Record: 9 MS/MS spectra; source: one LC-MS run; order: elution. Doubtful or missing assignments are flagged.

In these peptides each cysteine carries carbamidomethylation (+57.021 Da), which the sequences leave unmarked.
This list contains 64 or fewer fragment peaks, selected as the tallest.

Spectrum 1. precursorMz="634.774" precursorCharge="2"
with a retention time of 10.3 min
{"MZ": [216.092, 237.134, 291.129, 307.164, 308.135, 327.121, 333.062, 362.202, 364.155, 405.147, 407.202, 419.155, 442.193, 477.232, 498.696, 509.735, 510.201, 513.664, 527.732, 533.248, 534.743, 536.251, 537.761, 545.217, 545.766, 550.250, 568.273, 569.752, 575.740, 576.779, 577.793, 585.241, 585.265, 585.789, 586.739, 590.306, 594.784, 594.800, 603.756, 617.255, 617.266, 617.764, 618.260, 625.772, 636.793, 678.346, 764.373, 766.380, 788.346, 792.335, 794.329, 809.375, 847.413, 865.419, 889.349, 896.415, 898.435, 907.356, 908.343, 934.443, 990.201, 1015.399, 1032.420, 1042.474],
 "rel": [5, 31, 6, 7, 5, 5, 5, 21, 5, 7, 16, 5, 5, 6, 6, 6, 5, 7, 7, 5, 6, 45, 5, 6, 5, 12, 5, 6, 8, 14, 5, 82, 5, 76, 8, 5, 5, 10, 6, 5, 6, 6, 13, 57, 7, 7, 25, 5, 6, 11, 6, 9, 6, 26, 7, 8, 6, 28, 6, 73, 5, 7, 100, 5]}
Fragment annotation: {"b2": 237.134, "y3": 362.202, "b4-H3PO4": 407.202, "y4": 477.232, "y10-H3PO4++": 536.251, "y10++": 585.241, "prec-H3PO4++": 585.789, "y5": 590.306, "prec-H2O++": 625.772, "y7": 764.373, "b7": 792.335, "b8-H3PO4": 809.375, "y8-H2O": 847.413, "y8": 865.419, "b8-H2O": 889.349, "b9-H3PO4": 896.415, "b8": 907.356, "y9-H3PO4": 934.443, "y9-NH3": 1015.399, "y9": 1032.420}
Best match: VHS[Phospho]TSSLDSQK, probability 90%; VHST[Phospho]SSLDSQK, probability 5%
Localization is not certain.
Monoisotopic mass: 1267.5446 Da | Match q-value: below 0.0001 | Stretches of unproven order: S9-K11

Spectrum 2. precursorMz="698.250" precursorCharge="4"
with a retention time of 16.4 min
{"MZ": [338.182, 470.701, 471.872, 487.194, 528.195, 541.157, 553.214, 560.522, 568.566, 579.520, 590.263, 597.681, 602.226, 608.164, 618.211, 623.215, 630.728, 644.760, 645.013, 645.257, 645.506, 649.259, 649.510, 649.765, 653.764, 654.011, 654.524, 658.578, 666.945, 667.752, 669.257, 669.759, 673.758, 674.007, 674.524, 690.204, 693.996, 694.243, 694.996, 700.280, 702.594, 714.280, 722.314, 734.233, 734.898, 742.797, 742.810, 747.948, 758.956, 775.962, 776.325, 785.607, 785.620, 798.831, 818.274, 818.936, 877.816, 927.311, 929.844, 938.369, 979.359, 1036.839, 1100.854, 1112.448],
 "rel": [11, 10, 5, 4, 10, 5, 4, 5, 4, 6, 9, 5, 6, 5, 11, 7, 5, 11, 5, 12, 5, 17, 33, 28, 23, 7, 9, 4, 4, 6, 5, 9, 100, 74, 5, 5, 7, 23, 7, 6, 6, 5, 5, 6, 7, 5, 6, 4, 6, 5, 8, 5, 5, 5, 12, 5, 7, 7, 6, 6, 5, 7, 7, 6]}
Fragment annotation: {"y2": 338.182, "y4": 590.263, "b10++": 630.728, "prec-H3PO4++++": 673.758, "prec-H3PO4++++ iso1": 674.007, "prec-NH3++++": 693.996, "b18+++": 734.233, "y6": 776.325, "b20+++": 818.274, "b18++": 1100.854}
Best match: RNSDRSEDGY[Phospho]HSDGDY[Phospho]GEHDYR, probability 25%; RNSDRSEDGY[Phospho]HS[Phospho]DGDYGEHDYR, probability 10%; RNSDRS[Phospho]EDGYHS[Phospho]DGDYGEHDYR, probability 5%; RNS[Phospho]DRSEDGYHS[Phospho]DGDYGEHDYR, probability 5%
Localization is not certain.

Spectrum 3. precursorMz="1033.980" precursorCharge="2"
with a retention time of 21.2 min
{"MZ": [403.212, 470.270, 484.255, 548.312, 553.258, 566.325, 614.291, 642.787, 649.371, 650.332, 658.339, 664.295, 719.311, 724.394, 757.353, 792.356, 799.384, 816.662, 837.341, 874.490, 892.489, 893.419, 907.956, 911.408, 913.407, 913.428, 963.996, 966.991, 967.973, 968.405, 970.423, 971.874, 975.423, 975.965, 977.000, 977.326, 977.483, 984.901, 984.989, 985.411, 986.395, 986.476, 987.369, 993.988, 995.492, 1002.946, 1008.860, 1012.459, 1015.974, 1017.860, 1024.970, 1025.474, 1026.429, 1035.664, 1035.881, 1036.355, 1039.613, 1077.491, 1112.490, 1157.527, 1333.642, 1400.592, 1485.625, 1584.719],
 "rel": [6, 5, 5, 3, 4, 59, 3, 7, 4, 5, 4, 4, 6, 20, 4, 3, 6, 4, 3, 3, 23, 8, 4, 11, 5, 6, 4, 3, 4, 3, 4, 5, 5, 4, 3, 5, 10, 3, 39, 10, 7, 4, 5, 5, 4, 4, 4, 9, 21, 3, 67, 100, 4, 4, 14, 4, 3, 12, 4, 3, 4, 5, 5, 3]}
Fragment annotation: {"b4": 484.255, "y5": 566.325, "y6-H2O": 649.371, "y7": 724.394, "y16++": 792.356, "b17-H3PO4++": 799.384, "y9-H2O": 874.490, "y9": 892.489, "b9-H2O": 893.419, "b9": 911.408, "prec-H3PO4++": 984.989, "prec-H2O++": 1024.970, "prec-NH3++": 1025.474, "b11-H3PO4": 1077.491, "b14": 1400.592}
Best match: ETPRPEGGSPS[Phospho]PAGTPPQPK, probability 85%
Monoisotopic mass: 2065.9470 Da | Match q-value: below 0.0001 | Stretches of unproven order: E1-R4, P5-S9, P10-S11, P12-A13, P16-K20

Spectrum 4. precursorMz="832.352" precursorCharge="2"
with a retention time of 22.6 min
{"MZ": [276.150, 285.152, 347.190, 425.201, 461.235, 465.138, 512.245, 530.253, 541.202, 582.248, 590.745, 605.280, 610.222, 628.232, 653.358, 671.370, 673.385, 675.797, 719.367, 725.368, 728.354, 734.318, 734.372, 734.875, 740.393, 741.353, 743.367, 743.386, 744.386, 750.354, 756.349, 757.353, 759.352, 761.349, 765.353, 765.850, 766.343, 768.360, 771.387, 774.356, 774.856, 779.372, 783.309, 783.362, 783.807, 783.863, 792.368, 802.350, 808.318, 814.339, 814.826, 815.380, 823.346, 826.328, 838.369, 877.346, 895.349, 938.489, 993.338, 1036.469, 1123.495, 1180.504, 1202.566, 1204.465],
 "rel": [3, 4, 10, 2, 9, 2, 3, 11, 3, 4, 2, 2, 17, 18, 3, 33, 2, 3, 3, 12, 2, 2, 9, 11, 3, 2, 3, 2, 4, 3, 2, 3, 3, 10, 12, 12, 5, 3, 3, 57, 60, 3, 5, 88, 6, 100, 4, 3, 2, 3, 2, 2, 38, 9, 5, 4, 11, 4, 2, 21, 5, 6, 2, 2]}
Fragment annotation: {"y2": 276.150, "b3-H3PO4": 285.152, "y3": 347.190, "y4": 461.235, "b6-H3PO4": 530.253, "b5": 541.202, "y11-NH3++": 582.248, "b6-H2O": 610.222, "b6": 628.232, "y6-H2O": 653.358, "y6": 671.370, "y13-H3PO4++": 675.797, "b8-H3PO4": 728.354, "y7-H3PO4": 740.393, "prec-H3PO4++": 783.362, "prec-H3PO4++ iso1": 783.863, "b8-H2O": 808.318, "prec-H2O++": 823.346, "b8": 826.328, "y7": 838.369, "b9-H3PO4": 895.349, "y9-H3PO4": 938.489, "b9": 993.338, "y9": 1036.469, "y10": 1123.495, "y11": 1180.504}
Best match: KSS[Phospho]TGSPTS[Phospho]PLNAEK, probability 60%; KS[Phospho]STGSPTS[Phospho]PLNAEK, probability 20%; KSST[Phospho]GSPTS[Phospho]PLNAEK, probability 15%
Localization is not certain.

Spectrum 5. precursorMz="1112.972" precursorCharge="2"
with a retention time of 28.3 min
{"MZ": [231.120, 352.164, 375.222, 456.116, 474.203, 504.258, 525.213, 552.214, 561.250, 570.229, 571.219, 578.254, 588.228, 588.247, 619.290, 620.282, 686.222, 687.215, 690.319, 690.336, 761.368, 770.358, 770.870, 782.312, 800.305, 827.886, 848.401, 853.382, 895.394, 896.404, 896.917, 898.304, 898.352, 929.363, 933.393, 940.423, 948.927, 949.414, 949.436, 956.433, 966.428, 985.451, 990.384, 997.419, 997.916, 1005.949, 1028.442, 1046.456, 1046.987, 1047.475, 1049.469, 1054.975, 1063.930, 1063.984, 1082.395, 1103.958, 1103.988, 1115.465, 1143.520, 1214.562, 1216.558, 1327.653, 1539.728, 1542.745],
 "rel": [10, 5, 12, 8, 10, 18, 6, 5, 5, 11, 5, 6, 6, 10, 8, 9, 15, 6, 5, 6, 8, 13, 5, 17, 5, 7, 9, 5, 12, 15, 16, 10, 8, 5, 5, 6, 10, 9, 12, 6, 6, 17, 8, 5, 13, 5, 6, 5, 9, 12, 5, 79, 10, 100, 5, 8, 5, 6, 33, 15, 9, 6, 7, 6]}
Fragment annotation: {"b2": 231.120, "y3": 375.222, "b5-H3PO4": 474.203, "y4": 504.258, "b6-H3PO4": 588.247, "y5": 619.290, "b6": 686.222, "y6": 690.336, "y7": 761.368, "y15++": 770.358, "y8": 848.401, "b8": 898.304, "y19-H3PO4++": 948.927, "y19-H3PO4++ iso1": 949.436, "y9": 985.451, "b19++": 990.384, "y19++": 997.916, "prec-H3PO4++": 1063.984, "prec-H2O++": 1103.958, "y11": 1143.520, "y12": 1214.562, "y13": 1327.653, "y15": 1539.728}
Best match: VMSSS[Phospho]NPDLAGTHSAADEEVK, probability 55%; VMSS[Phospho]SNPDLAGTHSAADEEVK, probability 25%; VMS[Phospho]SSNPDLAGTHSAADEEVK, probability 20%
Localization is not certain.

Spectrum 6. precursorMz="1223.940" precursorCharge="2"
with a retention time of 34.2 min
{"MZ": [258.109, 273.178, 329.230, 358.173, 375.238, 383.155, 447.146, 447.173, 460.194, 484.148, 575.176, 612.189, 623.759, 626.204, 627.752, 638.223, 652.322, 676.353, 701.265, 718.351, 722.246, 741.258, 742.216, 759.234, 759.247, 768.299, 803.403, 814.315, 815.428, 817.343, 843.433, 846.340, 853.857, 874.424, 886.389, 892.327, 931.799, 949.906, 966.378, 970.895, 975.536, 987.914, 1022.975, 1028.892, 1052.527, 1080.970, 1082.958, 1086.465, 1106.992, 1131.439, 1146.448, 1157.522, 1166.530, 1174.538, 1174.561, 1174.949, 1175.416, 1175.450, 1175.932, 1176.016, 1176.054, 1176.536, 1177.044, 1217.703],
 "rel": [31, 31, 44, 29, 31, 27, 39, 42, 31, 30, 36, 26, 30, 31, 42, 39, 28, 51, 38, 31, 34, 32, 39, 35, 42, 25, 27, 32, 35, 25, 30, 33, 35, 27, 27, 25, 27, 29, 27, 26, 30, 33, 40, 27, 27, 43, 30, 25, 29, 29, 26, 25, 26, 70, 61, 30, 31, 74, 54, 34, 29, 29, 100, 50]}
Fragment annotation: {"b4": 447.146, "y6-H3PO4": 676.353, "b8": 892.327, "prec-H3PO4++": 1174.949, "prec-H3PO4++ iso1": 1175.450}
Best match: DMAECSTPLPEDCS[Phospho]PTHS[Phospho]PR, probability 40%; DMAECSTPLPEDCS[Phospho]PT[Phospho]HSPR, probability 15%
Localization is not certain.

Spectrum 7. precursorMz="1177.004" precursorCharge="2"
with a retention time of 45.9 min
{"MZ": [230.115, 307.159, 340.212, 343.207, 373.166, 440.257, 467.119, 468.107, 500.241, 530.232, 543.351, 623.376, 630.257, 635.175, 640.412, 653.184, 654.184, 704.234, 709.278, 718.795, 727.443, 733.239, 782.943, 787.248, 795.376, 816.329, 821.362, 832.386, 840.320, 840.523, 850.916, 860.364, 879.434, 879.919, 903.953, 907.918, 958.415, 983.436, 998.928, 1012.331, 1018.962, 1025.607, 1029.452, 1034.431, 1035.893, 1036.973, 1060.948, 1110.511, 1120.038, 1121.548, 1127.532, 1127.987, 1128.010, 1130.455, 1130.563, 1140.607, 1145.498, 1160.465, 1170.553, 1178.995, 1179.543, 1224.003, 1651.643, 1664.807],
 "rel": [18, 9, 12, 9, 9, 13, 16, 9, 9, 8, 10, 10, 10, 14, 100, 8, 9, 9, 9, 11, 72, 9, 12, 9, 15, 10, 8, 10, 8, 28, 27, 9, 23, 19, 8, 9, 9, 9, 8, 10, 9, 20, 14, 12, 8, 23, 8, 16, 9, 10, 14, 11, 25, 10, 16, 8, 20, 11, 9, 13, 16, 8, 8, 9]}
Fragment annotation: {"b4": 467.119, "y5": 543.351, "y6-NH3": 623.376, "b6-H2O": 635.175, "y6": 640.412, "b6": 653.184, "b8-H3PO4": 709.278, "y7": 727.443, "y8": 840.523, "y17++": 850.916, "y18++": 879.434, "y10": 1025.607, "prec-H3PO4++": 1128.010}
Best match: S[Phospho]PSDEGPGSM[Oxidation]GDDGQLSPGVLVR, probability 75%; SPS[Phospho]DEGPGSM[Oxidation]GDDGQLSPGVLVR, probability 10%
Localization is not certain.

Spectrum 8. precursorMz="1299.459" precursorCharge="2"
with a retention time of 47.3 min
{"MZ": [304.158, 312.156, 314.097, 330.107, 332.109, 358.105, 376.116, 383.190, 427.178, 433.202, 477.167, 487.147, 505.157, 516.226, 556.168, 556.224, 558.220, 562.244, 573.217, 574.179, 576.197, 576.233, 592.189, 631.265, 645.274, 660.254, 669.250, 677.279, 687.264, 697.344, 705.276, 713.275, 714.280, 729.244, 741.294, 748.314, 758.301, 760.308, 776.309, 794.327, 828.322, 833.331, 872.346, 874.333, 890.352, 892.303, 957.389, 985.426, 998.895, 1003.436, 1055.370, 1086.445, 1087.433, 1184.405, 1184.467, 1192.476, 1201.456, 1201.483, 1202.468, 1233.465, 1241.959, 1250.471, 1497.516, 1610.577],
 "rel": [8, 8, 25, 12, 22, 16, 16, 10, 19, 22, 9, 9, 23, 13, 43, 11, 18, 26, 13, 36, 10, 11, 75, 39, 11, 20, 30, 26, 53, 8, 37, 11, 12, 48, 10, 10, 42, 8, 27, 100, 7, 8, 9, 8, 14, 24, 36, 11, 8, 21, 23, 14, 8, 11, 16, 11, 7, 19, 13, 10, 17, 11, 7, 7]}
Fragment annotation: {"y2": 304.158, "internal DES-H2O": 314.097, "internal DES": 332.109, "b3-H2O": 358.105, "b3": 376.116, "y3": 433.202, "b4-H2O": 487.147, "b4": 505.157, "y4": 562.244, "b5-H2O": 574.179, "b5": 592.189, "y5-H3PO4": 631.265, "a6": 677.279, "b6-H2O": 687.264, "b6": 705.276, "y5": 729.244, "a7": 748.314, "b7-H2O": 758.301, "b7": 776.309, "y6-H3PO4": 794.327, "b8-H2O": 872.346, "b8": 890.352, "y6": 892.303, "y7-H3PO4": 957.389, "b9-H2O": 985.426, "b9": 1003.436, "y7": 1055.370, "y8": 1184.405, "y9-H3PO4": 1201.456, "prec-H3PO4++": 1250.471, "y12-H3PO4": 1610.577}
Best match: EMDESLANLS[Phospho]EDEYYS[Phospho]EEER, probability 99%
Monoisotopic mass: 2596.9078 Da | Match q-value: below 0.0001 | Stretches of unproven order: E1-D3, S10-D12, E19-R20

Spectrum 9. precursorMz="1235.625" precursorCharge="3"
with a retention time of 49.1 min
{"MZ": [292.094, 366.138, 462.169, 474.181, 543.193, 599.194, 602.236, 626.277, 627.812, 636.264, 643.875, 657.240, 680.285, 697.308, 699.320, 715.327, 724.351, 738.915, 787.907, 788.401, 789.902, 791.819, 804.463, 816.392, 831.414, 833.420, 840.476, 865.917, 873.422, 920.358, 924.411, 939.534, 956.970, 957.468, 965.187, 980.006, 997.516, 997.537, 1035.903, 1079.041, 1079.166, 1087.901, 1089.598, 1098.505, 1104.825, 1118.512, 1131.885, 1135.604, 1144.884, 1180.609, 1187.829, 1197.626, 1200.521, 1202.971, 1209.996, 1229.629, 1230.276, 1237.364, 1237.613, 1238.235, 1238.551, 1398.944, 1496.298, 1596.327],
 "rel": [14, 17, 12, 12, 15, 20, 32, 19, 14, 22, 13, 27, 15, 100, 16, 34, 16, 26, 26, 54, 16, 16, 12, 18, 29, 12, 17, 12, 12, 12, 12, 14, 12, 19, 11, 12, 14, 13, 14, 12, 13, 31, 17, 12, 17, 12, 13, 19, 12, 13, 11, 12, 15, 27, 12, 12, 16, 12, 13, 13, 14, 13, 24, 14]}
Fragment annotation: {"b6": 602.236, "y5": 636.264, "b7-H2O": 697.308, "b7": 715.327, "y14-H3PO4++": 738.915, "y14++": 787.907, "y15++": 831.414, "b19-H2O++": 956.970, "b19-NH3++": 957.468, "prec-H3PO4+++": 1202.971, "prec-H2O+++": 1229.629}
Best match: AEQDASIPPGTHEALLQTALSPPPPPTRPVS[Phospho]PPQK, probability 55%

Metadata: Sampled organism(s): Homo sapiens. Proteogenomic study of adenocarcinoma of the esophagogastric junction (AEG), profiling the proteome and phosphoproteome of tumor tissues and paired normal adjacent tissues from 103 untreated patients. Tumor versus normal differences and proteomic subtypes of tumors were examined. The proteins were cleaved with trypsin. Tandem mass spectra were obtained on autoflex.